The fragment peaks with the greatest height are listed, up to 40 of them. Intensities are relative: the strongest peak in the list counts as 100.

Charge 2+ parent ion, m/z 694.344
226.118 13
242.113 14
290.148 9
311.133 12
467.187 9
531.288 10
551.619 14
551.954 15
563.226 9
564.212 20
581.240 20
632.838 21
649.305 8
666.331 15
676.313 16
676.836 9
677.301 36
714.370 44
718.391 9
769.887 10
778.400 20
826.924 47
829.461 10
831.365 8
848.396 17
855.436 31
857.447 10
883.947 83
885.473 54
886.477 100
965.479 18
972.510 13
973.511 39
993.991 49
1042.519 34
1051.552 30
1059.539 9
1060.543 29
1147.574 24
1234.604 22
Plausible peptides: {"GPSSSSPASVLD(cam)AR": 0.35, "anything else": 0.65}
Assigned peaks:
226.118 13 n/a
242.113 14 b3
290.148 9 n/a
311.133 12 b4-H2O
467.187 9 n/a
531.288 10 y4
551.619 14 n/a
551.954 15 n/a
563.226 9 n/a
564.212 20 n/a
581.240 20 n/a
632.838 21 n/a
649.305 8 n/a
666.331 15 n/a
676.313 16 n/a
676.836 9 n/a
677.301 36 n/a
714.370 44 n/a
718.391 9 n/a
769.887 10 n/a
778.400 20 n/a
826.924 47 n/a
829.461 10 n/a
831.365 8 n/a
848.396 17 n/a
855.436 31 n/a
857.447 10 n/a
883.947 83 n/a
885.473 54 y8
886.477 100 n/a
965.479 18 n/a
972.510 13 y9
973.511 39 n/a
993.991 49 n/a
1042.519 34 y10-NH3
1051.552 30 n/a
1059.539 9 y10
1060.543 29 n/a
1147.574 24 n/a
1234.604 22 n/a

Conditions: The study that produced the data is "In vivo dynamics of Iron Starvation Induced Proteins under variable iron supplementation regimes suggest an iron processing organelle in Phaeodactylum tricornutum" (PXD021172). Taxon: Phaeodactylum tricornutum. Conditions of this sample: material: cells. The proteins had been digested by trypsin. Instrument = Q Exactive Plus.